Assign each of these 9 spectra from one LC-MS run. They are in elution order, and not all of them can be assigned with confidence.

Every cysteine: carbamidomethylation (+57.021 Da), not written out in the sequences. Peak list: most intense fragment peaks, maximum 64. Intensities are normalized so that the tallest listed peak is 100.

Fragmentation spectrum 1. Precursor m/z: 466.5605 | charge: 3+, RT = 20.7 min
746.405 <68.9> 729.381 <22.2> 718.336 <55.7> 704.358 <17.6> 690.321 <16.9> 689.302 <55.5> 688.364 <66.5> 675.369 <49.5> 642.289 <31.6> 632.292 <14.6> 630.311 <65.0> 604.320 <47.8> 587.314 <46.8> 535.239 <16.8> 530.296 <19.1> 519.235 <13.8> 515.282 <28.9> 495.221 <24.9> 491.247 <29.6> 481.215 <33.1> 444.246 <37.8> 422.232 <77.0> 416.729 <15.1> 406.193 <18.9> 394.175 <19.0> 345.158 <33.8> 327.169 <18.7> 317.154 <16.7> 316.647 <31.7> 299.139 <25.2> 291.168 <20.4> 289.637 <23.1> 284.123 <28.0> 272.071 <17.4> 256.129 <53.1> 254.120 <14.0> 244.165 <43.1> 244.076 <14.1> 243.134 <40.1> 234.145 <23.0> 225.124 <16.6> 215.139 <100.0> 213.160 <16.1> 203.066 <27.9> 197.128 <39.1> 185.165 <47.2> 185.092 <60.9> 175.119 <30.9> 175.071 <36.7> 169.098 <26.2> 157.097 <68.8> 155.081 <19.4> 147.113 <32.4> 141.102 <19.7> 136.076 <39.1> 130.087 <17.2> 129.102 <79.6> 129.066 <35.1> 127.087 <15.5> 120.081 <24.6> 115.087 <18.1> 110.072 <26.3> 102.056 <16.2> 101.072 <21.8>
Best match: SGHQAPMTGGTQPK isolated at M+1
How sure: 99%
Formula: C57H93N19O20S
Bond coverage: 7 of 13
Residues the ladder does not order: S1-A5, G10-Q12
What each peak is: y1-H2O = 129.102, y7 = 688.364, y6 = 587.314, y2 = 244.165, b5 = 481.215, y1 = 147.113, imm(H) = 110.072, b6^2 = 289.637, imm(Q) = 101.072, y5 = 530.296, y1-NH3 = 130.087

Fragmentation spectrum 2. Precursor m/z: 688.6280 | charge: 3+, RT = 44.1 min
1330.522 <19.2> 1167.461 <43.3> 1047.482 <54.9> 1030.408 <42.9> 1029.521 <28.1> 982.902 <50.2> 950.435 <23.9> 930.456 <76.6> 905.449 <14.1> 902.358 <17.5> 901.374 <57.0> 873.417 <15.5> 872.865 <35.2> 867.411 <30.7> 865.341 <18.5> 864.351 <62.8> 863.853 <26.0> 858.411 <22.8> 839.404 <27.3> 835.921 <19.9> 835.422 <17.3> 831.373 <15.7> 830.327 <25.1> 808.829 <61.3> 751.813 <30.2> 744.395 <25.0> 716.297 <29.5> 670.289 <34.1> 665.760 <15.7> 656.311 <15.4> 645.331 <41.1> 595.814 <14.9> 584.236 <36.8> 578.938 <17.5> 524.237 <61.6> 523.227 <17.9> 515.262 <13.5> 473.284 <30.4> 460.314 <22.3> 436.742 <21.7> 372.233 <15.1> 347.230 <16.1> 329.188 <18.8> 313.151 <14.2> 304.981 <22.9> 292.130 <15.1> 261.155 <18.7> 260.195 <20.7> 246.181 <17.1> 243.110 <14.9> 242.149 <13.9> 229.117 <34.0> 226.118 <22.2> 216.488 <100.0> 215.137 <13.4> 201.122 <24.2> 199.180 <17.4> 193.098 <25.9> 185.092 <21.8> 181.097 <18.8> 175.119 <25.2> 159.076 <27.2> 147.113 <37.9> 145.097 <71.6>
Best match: VGYQNATYHE(+14.02)GCFTCSR
How sure: 40%
Could also be: anything else (confidence 60%)
What each peak is: y14-NH3^2 = 864.351, y13^2 = 808.829, y16^2 = 982.902, y9 = 1167.461, y8 = 1030.408, y9^2 = 584.236, y14^2 = 872.865, y5 = 670.289, y12^2 = 751.813, y11^2 = 716.297, y14-H2O^2 = 863.853, y1 = 175.119, y6 = 830.327, y10 = 1330.522, y4 = 523.227, y10^2 = 665.760

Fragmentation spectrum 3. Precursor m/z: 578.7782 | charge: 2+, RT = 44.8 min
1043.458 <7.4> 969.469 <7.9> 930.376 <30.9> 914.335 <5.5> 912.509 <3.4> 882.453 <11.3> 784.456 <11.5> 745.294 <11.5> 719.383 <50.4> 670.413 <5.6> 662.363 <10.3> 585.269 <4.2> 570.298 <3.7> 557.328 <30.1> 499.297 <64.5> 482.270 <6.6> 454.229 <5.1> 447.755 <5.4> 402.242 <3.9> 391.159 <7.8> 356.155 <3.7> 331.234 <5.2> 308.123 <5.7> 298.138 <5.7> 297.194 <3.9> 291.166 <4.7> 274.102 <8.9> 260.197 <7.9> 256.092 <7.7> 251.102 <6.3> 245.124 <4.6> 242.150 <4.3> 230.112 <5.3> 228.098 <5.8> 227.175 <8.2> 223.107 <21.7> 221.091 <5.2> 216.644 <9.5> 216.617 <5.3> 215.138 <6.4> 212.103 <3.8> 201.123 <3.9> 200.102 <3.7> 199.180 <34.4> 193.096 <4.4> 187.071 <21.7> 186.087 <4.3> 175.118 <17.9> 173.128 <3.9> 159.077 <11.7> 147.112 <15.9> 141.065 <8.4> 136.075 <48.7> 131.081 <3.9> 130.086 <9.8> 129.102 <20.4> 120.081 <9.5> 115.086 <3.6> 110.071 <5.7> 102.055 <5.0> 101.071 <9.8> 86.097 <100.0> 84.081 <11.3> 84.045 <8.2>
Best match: ADSYGYPGGLR isolated at M+1
How sure: 99%
Formula: C51H74N14O17
Bond coverage: 7 of 10
Residues the ladder does not order: A1-D2, G8-L10
What each peak is: imm(L/I) = 86.097, y5 = 499.297, y7 = 719.383, imm(Y) = 136.075, b2 = 187.071, SY-CO internal = 223.107, y1 = 175.118, a2 = 159.077, y8 = 882.453, y6 = 662.363, b3 = 274.102, y9 = 969.469, b3-H2O = 256.092, y5-NH3 = 482.270, SY internal = 251.102, SYG internal = 308.123, YG internal = 221.091, YG-CO internal = 193.096, y4 = 402.242, PGG internal = 212.103

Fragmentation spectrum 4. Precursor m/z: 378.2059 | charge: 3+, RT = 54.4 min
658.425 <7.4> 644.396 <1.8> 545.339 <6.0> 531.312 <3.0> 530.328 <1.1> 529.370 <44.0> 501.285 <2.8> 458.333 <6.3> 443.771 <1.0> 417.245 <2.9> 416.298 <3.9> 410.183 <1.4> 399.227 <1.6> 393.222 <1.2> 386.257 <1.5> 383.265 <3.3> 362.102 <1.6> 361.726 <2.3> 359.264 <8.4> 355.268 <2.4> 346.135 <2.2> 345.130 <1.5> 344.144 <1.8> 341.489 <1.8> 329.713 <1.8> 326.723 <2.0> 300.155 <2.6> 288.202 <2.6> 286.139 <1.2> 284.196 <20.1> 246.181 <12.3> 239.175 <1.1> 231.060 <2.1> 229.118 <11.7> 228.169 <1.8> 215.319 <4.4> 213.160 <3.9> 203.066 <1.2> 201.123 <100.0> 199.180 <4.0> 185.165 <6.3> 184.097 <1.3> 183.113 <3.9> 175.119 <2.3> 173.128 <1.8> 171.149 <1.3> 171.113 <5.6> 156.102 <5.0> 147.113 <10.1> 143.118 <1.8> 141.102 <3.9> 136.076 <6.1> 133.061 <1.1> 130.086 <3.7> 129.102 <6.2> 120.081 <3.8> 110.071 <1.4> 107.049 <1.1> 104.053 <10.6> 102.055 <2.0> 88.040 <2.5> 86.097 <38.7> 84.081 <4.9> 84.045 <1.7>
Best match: MDDILELRK
How sure: 95%
Formula: C48H85N13O16S
Bond coverage: 7 of 8
Residues the ladder does not order: L7-R8
What each peak is: imm(L/I) = 86.097, imm(M) = 104.053, y1 = 147.113, y5 = 658.425, y1-H2O = 129.102, y4 = 545.339, imm(K-NH3) = 84.081, y3 = 416.298, y1-NH3 = 130.086, y8^2 = 501.285, imm(D) = 88.040, imm(E) = 102.055, DDI internal = 344.144, y5^2 = 329.713, imm(E-H2O) = 84.045, b3 = 362.102, y6^2 = 386.257, y7^2 = 443.771

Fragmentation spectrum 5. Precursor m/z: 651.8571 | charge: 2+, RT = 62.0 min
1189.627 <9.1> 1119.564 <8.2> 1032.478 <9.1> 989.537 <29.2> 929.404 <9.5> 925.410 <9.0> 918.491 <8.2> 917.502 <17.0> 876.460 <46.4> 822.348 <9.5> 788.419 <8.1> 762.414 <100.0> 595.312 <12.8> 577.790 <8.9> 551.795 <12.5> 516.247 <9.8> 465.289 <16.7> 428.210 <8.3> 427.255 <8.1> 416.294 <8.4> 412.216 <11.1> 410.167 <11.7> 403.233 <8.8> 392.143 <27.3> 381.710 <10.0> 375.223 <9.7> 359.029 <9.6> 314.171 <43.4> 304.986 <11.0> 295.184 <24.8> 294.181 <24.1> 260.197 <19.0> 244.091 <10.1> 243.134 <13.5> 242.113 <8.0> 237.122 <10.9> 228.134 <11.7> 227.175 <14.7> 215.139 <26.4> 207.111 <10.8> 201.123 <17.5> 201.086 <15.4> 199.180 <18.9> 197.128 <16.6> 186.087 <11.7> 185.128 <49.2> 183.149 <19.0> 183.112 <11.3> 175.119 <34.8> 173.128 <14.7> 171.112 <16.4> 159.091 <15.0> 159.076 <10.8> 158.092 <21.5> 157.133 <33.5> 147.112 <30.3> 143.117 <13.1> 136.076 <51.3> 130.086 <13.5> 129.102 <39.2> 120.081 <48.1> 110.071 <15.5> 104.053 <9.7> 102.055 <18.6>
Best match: unknown

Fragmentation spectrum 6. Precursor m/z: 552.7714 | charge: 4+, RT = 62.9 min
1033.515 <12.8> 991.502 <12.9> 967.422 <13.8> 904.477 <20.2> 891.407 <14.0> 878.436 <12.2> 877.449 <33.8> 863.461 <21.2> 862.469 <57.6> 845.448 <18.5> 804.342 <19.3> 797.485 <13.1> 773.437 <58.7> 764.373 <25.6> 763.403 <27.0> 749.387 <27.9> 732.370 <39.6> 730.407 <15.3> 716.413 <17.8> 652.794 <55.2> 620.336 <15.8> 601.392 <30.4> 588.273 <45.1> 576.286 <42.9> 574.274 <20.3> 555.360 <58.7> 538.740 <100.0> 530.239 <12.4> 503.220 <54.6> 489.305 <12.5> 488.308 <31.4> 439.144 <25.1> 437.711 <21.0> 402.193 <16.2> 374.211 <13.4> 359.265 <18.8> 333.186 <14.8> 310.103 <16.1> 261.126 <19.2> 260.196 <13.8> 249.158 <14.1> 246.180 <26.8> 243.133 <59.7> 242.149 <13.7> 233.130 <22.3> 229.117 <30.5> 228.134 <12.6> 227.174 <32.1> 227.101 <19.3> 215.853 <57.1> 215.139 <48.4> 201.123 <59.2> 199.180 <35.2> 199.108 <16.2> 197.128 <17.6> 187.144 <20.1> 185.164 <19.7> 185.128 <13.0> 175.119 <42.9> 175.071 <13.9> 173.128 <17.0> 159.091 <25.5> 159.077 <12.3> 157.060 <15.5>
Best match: no reliable match

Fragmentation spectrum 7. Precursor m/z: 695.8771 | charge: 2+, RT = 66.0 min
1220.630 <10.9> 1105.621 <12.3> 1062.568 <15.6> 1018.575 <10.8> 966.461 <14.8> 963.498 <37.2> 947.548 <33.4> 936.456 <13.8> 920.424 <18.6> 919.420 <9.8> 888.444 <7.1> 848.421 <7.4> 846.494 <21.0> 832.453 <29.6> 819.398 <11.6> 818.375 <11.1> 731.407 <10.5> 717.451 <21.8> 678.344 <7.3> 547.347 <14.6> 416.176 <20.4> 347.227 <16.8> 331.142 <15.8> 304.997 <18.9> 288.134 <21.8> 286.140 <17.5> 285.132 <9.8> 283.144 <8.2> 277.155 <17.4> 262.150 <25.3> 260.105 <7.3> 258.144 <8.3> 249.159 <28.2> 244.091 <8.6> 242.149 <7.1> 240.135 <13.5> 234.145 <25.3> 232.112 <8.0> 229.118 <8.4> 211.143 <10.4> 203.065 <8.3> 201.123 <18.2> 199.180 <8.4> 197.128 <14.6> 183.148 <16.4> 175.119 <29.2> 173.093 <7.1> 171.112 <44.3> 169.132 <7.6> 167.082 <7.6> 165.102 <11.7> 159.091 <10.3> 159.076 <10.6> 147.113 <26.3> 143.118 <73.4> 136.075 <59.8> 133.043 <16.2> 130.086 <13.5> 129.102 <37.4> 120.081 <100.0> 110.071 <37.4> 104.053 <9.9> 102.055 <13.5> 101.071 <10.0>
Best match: GLDSASE(+14.02)GISLISK
How sure: 45%
Could also be: anything else (confidence 55%)
What each peak is: a2 = 143.118, b2 = 171.112, y1-H2O = 129.102, y9 = 947.548, y1 = 147.113, y2 = 234.145, y7 = 717.451, b3 = 286.140, y3 = 347.227, y5 = 547.347, y1-NH3 = 130.086, y11 = 1105.621, y12 = 1220.630, y10 = 1018.575, a3 = 258.144

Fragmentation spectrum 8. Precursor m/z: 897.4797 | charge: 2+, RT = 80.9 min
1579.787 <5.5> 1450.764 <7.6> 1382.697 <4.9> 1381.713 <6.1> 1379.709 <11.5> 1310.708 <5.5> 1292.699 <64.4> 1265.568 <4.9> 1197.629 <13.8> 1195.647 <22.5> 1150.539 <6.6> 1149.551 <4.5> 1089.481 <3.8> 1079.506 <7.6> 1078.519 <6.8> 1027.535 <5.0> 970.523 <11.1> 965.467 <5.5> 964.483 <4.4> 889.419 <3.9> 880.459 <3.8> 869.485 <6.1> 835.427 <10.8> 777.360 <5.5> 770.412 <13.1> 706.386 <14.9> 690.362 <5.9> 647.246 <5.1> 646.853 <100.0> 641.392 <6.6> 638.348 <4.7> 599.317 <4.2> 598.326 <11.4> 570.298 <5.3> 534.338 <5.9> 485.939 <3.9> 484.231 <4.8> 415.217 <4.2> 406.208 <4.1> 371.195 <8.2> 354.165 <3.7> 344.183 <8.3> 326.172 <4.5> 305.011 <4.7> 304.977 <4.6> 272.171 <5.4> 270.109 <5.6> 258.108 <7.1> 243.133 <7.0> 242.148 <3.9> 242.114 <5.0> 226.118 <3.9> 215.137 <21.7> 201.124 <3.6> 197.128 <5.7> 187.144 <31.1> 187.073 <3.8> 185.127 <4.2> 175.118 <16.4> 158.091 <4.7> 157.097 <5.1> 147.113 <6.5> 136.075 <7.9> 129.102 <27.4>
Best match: no reliable match

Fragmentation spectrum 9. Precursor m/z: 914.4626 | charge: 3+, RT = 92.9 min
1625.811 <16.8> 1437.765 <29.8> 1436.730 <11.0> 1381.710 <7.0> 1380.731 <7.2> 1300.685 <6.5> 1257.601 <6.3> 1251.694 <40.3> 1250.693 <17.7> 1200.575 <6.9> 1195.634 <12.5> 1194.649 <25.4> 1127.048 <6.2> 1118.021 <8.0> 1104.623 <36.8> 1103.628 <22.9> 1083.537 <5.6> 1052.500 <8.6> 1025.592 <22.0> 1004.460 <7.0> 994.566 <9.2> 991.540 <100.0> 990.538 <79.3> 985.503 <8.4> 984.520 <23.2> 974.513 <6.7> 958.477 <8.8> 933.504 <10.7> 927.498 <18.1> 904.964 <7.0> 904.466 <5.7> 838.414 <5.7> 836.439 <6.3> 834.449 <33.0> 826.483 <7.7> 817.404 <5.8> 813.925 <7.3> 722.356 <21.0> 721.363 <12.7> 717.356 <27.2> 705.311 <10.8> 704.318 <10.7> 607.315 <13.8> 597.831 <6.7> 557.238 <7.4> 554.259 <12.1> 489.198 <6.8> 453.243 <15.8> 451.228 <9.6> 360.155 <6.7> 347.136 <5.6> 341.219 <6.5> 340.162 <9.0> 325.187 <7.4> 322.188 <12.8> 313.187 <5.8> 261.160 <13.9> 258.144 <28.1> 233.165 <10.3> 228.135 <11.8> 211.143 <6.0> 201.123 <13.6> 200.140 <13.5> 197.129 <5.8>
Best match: NILFSHLDETERSDIFDAMFLVK isolated at M+1
How sure: 85%
Could also be: anything else (confidence 15%)
Formula: C124H190N30O38S
Bond coverage: 8 of 22
Residues the ladder does not order: N1-I2, H6-L7, D8-E9, T10-A18, F20-K23
What each peak is: a2 = 200.140, b2 = 228.135, y16^2 = 958.477, b18^2 = 1052.500, b19^2 = 1118.021, y20^2 = 1200.575, b3 = 341.219, y14^2 = 836.439, y19^2 = 1127.048, y21^3 = 838.414, y18^2 = 1083.537

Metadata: Digestion: trypsin. The mass spectrometer used was Q Exactive HF-X, with HCD as the fragmentation method.